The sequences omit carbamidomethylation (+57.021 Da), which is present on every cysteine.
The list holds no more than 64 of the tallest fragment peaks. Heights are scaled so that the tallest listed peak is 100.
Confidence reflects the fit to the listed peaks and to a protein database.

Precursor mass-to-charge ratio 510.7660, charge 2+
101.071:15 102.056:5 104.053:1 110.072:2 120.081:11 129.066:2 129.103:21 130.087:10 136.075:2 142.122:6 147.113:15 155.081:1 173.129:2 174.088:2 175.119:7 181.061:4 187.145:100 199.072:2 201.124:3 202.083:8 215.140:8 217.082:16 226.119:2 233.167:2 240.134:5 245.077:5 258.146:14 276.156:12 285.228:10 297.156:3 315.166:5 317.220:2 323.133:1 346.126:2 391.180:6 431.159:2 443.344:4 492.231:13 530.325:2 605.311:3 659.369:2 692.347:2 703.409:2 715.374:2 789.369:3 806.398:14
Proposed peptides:
1. TLNSITDEK | very strong
Modifications: none
Elemental formula: C42H73N11O18
Monoisotopic mass: 1019.5135 Da
Precursor error: +3.9 ppm
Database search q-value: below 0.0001
Peak assignments:
- a2, 187.145
- y1-H2O, 129.103
- int TD, 217.082
- y1, 147.113
- y7, 806.398
- y2-H2O, 258.146
- y4, 492.231
- y2, 276.156
- y1-NH3, 130.087
- b2, 215.140
- int NS, 202.083
- y3, 391.180
- E immonium, 102.056
- int DE, 245.077
- int LNS, 315.166
- y7-NH3, 789.369
- int LNS-H2O, 297.156
- y5, 605.311
- int SI, 201.124
- int SI-CO, 173.129
- int TD-H2O, 199.072
- y6, 692.347
- int TDE, 346.126
- int NS-CO, 174.088

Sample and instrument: Recorded for this sample: material: cell pellet. Protease used: trypsin. Instrument = Q Exactive.